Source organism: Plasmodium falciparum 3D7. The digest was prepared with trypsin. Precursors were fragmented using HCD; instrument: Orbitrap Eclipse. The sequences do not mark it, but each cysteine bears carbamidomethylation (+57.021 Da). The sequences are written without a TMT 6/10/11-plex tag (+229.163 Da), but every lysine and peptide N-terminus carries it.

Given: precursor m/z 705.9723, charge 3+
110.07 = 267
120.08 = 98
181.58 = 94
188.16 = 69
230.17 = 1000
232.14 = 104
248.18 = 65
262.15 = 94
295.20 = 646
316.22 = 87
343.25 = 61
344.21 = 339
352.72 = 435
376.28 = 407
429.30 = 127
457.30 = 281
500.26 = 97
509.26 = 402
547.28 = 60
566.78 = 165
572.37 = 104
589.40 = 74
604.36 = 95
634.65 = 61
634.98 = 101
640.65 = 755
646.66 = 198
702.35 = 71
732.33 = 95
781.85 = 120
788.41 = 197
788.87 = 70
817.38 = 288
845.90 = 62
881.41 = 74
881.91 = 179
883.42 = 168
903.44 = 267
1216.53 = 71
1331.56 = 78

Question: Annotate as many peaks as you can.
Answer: 376.28 = y1 | 589.40 = y3 | 295.20 = y3^2+ | 352.72 = y4^2+ | 344.21 = b1 | 457.30 = b2 | 604.36 = b3 | 572.37 = y3-17 | 509.26 = y7-98^2+ | 566.78 = y8-98^2+ | 788.41 = b5-98 | 903.44 = b6-98 | 316.22 = a1 | 429.30 = a2 | 120.08 = immonium F | 230.17 = intact tag

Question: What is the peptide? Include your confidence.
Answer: {"NLFS(+79.97)DDES(+79.97)DDGRK": 0.99}

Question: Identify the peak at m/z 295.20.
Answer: m/z 295.20: y3^2+, the last 3 residues (GRK), charge 2+.

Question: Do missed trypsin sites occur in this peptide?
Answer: 1, C-terminal to R12.

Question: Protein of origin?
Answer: Replication factor C subunit 1 (PF3D7_0219600, O96271), residues 7 to 19.

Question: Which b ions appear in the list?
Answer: b1, b2 and b3.